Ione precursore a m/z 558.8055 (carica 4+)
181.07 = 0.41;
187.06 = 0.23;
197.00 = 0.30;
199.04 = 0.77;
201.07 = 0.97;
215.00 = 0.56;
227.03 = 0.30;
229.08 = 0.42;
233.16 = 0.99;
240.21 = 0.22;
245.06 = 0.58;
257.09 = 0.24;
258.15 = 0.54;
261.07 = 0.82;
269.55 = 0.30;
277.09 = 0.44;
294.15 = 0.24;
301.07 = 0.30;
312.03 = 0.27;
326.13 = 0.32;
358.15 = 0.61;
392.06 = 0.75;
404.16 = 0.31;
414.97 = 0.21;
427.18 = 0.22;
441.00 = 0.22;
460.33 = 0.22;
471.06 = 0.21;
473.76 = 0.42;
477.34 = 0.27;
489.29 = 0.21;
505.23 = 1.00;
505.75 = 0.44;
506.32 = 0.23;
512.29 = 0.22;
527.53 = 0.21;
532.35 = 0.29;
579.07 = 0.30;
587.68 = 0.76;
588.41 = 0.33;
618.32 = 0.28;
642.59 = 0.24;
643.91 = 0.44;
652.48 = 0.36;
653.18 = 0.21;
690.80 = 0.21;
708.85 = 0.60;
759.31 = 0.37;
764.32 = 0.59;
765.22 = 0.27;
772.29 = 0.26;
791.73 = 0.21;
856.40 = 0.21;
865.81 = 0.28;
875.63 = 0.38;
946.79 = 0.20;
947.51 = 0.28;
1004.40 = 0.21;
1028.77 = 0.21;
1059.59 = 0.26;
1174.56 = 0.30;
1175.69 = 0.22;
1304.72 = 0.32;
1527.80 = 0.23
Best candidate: IFEDIPTLEDLAETLKKEK
Match confidence: almost certain
Not ruled out: -
Modified residues: none; Elemental formula: C101H166N22O34; Monoisotopic mass: 2231.1937 Da; Mass error: -0.4 ppm; Intensity explained: 36%; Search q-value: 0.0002; Order not shown by the fragments: I1-F2, E3-D4, E13-L15, E18-K19
Peaks accounted for:
404.16  y3
532.35  y4
875.63  y7
946.79  y8
473.76  y8(2+)
1059.59  y9
1174.56  y10
652.48  y11(2+)
708.85  y12(2+)
759.31  y13(2+)
261.07  b2
505.23  b4
618.32  b5
643.91  b11(2+)
653.18  b17(3+)
233.16  a2
477.34  a4
587.68  b10(2+) or y10(2+)
1175.69  y10+i

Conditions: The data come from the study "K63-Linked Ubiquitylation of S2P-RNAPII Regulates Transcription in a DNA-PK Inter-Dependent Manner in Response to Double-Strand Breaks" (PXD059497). Sample organism: Homo sapiens. Conditions of this sample: strain: U2OS; material: cell lysate immunoprecipitate; treatment: untreated control; antibody: control IgG; extract: immunoprecipitation, on-bead digestion. The digestion used trypsin. Which instrument and fragmentation? Orbitrap Fusion Lumos and HCD. The fragment scans are low resolution (about ±0.5 m/z).